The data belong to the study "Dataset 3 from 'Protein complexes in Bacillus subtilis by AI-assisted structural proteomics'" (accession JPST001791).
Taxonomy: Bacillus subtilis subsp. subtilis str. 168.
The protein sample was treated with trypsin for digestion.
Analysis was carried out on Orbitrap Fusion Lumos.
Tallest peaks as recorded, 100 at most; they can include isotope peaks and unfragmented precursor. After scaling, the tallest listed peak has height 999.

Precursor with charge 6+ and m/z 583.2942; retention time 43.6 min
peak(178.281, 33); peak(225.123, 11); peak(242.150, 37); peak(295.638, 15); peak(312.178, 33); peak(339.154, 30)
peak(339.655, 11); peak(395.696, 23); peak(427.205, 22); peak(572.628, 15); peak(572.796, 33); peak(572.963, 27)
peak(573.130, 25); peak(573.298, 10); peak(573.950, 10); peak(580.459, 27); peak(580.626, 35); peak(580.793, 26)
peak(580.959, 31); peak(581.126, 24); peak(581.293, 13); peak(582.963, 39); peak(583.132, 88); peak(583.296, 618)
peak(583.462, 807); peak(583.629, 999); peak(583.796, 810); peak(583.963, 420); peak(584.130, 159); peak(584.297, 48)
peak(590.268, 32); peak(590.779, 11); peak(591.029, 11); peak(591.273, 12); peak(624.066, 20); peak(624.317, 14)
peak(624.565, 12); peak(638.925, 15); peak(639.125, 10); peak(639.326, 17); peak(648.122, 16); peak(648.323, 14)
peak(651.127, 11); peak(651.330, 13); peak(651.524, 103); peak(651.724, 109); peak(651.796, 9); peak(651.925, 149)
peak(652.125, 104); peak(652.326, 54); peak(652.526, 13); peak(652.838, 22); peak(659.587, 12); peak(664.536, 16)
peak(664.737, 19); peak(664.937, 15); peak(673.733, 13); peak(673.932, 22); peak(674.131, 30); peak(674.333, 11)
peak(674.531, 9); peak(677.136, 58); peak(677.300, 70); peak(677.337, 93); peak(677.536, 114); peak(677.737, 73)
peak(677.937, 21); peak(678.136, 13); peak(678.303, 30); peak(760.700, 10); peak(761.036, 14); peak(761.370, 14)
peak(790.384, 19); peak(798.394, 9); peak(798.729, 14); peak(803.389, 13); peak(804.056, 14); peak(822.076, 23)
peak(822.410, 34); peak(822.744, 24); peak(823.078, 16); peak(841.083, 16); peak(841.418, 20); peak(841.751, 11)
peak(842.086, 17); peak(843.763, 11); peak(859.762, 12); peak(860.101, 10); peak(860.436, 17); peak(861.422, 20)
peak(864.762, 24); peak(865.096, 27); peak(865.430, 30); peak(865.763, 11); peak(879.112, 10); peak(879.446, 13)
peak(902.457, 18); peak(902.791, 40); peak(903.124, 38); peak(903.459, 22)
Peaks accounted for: y2 +HR 312.178, y3 +D 427.205, y4 +Y 590.268, y4^2+ 295.638, y5 +S 677.300, y5^2+ 339.154, y6 +L 790.384, y6^2+ 395.696, y7 +A 861.422, b2 +IQ 242.150, b20^3+ 841.083, b22^3+ +IA 902.457, b2-17 225.123, parent-64^6+ 572.628, parent-17^6+ 580.459, parent^6+ 583.296, y5^2+ M+1 339.655, parent-64^6+ M+1 572.796, parent-64^6+ M+2 572.963, parent-64^6+ M+3 573.130, parent-17^6+ M+1 580.626, parent-17^6+ M+2 580.793, parent-17^6+ M+3 580.959, parent^6+ M+1 583.462, parent^6+ M+2 583.629, parent^6+ M+3 583.796, y4 M+1 591.273, b20^3+ M+1 841.418, b20^3+ M+2 841.751, b20^3+ M+3 842.086, b22^3+ M+1 902.791, b22^3+ M+2 903.124, b22^3+ M+3 903.459
Rank 1: IQLRPVAIDEERFENRPM(ox)M(ox)YIALSYDHR
Probability correct: 0.90
Elemental formula: C153H240N44O46S2
Theoretical neutral mass: 3493.7235 Da
Backbone bonds with an ion: 8 of 27
Order not shown by the fragments: I1-Q2, L3-Y20, H27-R28